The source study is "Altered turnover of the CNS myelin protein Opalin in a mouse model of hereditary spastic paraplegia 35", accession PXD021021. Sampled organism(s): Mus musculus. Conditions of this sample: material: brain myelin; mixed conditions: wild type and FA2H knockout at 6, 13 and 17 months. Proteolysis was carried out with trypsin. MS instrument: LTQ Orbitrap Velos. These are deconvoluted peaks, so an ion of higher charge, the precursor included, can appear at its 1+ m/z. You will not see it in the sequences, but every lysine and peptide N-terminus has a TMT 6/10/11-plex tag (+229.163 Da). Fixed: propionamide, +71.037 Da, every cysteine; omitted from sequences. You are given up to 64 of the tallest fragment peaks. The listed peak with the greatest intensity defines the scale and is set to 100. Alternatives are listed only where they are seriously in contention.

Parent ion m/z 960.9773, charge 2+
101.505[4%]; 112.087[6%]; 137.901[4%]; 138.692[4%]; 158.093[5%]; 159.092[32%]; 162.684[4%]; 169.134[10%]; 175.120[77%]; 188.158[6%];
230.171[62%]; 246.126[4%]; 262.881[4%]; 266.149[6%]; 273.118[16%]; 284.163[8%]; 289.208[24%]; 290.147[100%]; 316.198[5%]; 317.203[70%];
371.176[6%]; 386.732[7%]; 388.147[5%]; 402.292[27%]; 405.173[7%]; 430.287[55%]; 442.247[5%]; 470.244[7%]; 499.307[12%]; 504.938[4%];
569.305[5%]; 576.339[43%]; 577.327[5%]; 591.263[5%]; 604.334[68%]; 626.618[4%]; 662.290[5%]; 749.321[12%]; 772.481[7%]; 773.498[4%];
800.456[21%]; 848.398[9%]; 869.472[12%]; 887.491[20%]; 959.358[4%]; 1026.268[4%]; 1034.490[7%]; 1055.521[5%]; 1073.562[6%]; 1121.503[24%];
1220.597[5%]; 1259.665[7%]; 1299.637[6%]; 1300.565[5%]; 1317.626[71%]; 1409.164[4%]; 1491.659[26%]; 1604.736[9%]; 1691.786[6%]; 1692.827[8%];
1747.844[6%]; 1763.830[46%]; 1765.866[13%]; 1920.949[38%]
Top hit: SLCPVSWVSAWDDR
Confidence: 99%
Molecular formula: C83[13C]4H130N21[15N]O25S; Theoretical neutral mass: 1919.9403 Da; Precursor error: -0.1 ppm; Cleavages seen: 11 of 13; Protein match: Cytochrome c oxidase subunit 6B1 (Cox6b1, P56391); Taxon: Mus musculus; Precursor neutral mass: 1919.940 Da
Labelled peaks:
101.505[4%] [?]; 112.087[6%] [imm(R-NH3)]; 137.901[4%] [?]; 138.692[4%] [?]; 158.093[5%] [y1-NH3]; 159.092[32%] [imm(W)]; 162.684[4%] [?]; 169.134[10%] [?]; 175.120[77%] [y1]; 188.158[6%] [?];
230.171[62%] [intact tag]; 246.126[4%] [?]; 262.881[4%] [?]; 266.149[6%] [internal-PVS-H2O]; 273.118[16%] [y2-NH3]; 284.163[8%] [internal-PVS]; 289.208[24%] [a1]; 290.147[100%] [y2]; 316.198[5%] [?]; 317.203[70%] [b1];
371.176[6%] [internal-CPV]; 386.732[7%] [?]; 388.147[5%] [y3-NH3]; 402.292[27%] [a2]; 405.173[7%] [y3]; 430.287[55%] [b2]; 442.247[5%] [?]; 470.244[7%] [internal-PVSW]; 499.307[12%] [?]; 504.938[4%] [?];
569.305[5%] [?]; 576.339[43%] [a3]; 577.327[5%] [?]; 591.263[5%] [?]; 604.334[68%] [b3]; 626.618[4%] [?]; 662.290[5%] [y5]; 749.321[12%] [y6]; 772.481[7%] [?]; 773.498[4%] [?];
800.456[21%] [b5]; 848.398[9%] [y7]; 869.472[12%] [b6-H2O]; 887.491[20%] [b6]; 959.358[4%] [?]; 1026.268[4%] [?]; 1034.490[7%] [?]; 1055.521[5%] [?]; 1073.562[6%] [b7]; 1121.503[24%] [y9];
1220.597[5%] [?]; 1259.665[7%] [b9]; 1299.637[6%] [?]; 1300.565[5%] [?]; 1317.626[71%] [y11]; 1409.164[4%] [?]; 1491.659[26%] [y12]; 1604.736[9%] [?]; 1691.786[6%] [?]; 1692.827[8%] [?];
1747.844[6%] [?]; 1763.830[46%] [?]; 1765.866[13%] [?]; 1920.949[38%] [prec]